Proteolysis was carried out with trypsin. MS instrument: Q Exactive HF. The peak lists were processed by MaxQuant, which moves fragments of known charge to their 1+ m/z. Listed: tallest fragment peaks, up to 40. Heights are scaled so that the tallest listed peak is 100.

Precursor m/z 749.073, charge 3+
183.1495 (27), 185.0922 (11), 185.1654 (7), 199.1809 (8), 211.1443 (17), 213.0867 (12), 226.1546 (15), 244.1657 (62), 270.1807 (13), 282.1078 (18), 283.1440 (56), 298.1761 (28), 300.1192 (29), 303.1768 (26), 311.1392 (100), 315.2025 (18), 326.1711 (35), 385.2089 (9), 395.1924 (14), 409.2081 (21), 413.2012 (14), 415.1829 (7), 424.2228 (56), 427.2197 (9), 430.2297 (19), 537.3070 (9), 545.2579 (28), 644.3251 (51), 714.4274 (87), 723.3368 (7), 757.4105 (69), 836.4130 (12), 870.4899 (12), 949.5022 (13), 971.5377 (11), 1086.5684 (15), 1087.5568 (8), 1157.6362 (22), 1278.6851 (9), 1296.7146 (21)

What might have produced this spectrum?
YFILPDSLPLDTLLVDDAPK - 0.99

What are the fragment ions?
internal-LP-CO (183.1495), internal-PD-CO (185.0922), internal-LP (211.1443), internal-PD (213.0867), y2-H2O (226.1546), y2 (244.1657), internal-PDS-H2O (282.1078), a2 (283.1440), y3-NH3 (298.1761), internal-PDS (300.1192), b2 (311.1392), y3 (315.2025), internal-LPD (326.1711), y4-NH3 (413.2012), b3 (424.2228), internal-PLDT (427.2197), y4 (430.2297), b4 (537.3070), y5 (545.2579), y6 (644.3251), y7 (757.4105), b7 (836.4130), y8 (870.4899), b8 (949.5022), y9 (971.5377), y10 (1086.5684), y12-H2O (1278.6851), y12 (1296.7146)

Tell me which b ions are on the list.
b2, b3, b4, b7 and b8.